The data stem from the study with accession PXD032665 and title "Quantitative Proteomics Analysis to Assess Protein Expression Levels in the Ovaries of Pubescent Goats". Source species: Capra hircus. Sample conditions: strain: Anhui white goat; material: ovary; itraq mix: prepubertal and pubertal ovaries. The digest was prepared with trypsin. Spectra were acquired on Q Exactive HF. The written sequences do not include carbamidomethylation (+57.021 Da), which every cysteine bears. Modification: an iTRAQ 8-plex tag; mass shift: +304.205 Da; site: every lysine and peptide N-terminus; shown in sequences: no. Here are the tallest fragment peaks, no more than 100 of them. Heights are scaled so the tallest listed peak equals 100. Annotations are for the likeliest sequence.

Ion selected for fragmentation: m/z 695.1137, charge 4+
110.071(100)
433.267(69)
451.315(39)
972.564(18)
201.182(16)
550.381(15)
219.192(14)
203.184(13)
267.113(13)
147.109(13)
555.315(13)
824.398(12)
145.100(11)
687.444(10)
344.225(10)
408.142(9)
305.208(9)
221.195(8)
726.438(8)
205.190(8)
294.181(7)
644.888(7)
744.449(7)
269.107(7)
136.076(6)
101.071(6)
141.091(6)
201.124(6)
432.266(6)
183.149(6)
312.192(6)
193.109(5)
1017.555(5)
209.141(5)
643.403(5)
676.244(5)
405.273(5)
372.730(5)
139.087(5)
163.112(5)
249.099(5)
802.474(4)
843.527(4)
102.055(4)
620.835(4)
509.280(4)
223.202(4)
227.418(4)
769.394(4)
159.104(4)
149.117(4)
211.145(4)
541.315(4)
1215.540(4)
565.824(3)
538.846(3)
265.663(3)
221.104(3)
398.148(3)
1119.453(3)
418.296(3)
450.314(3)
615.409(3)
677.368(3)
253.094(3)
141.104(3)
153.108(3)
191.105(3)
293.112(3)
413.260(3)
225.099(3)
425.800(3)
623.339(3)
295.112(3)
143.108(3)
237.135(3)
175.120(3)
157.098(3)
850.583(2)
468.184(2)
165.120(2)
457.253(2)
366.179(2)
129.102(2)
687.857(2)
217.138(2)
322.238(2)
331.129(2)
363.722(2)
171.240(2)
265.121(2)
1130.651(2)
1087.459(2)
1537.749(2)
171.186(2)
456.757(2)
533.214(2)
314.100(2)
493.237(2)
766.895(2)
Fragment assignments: y1 = 451.32 | y2 = 550.38 | y3 = 687.44 | y3²⁺ = 344.23 | y4 = 802.47 | y6 = 1017.56 | y6²⁺ = 509.28 | y7 = 1130.65 | y7²⁺ = 565.82 | y8²⁺ = 623.34 | y9²⁺ = 687.86 | y10²⁺ = 769.39 | b1 = 433.27 | b3 = 643.40 | b4 = 744.45 | b5 = 843.53 | b6 = 972.56 | b7²⁺ = 555.32 | b8²⁺ = 620.84 | b10²⁺ = 766.90 | b11²⁺ = 824.40 | y5-H2O²⁺ = 456.76 | y5-NH3²⁺ = 457.25 | b4-H2O = 726.44 | a1 = 405.27 | a3 = 615.41 | PL-CO internal = 183.15 | TV internal = 201.12 | HV-CO internal = 209.14 | PL internal = 211.15 | DH-CO internal = 225.10 | HV internal = 237.14 | DH internal = 253.09 | MY-CO internal = 267.11 | HM internal = 269.11 | YE internal = 293.11 | PLT-H2O internal = 294.18 | MY internal = 295.11 | PLT internal = 312.19 | EHM internal = 398.15 | SQDH internal = 468.18 | Imm-Q = 101.07 | Imm-E = 102.06 | Imm-H = 110.07 | Imm-Y = 136.08 | whole tag = 305.21
Match: QPLTVEHMYEDISQDHVK [99%]
Modified residues: only the fixed ones; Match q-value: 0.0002; Source protein: Ubiquitin-like-conjugating enzyme ATG3 (A0A452EEC6); Residues: 69-86